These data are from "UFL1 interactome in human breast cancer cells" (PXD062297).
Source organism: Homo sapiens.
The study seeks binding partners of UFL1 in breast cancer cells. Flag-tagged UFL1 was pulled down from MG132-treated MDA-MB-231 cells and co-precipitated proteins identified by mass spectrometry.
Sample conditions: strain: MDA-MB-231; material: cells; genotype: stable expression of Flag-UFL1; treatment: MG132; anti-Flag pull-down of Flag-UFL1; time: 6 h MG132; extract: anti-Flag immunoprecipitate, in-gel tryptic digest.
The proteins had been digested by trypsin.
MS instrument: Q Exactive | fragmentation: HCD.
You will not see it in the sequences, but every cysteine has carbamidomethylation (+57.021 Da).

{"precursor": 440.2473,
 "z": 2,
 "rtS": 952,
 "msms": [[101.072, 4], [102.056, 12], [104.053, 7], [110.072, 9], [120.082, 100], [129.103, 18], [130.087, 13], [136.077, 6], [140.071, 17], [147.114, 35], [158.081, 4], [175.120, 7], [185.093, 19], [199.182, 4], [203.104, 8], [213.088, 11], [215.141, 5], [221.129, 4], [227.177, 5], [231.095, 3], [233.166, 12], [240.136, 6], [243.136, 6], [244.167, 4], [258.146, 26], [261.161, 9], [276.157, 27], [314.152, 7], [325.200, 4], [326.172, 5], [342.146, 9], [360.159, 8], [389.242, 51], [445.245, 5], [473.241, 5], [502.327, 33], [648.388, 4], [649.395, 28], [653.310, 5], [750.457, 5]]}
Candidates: {"TFEILEK": "85%", "TEFILEK": "10%"}
The peaks leave doubt about the order of one residue pair.
Modifications: none
Elemental formula: C41H66N8O13
Calculated mass: 878.4749 Da
Precursor error: +5.8 ppm
Cleavages seen: 4 of 6
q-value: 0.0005
Protein match: Putative tetratricopeptide repeat protein 41 (TTC41P, Q6P2S7)
Neutral mass: 878.480 Da
Order taken from the database: T1-E3
Peak identities (best match):
mz,ion
120.082,imm(F)
389.242,y3
147.114,y1
502.327,y4
276.157,y2
258.146,y2-H2O
129.103,y1-H2O
130.087,y1-NH3
102.056,imm(E)
360.159,b3-H2O
243.136,int(EI)
227.177,int(IL)
215.141,int(EI-CO)
473.241,b4-H2O
199.182,int(IL-CO)
221.129,a2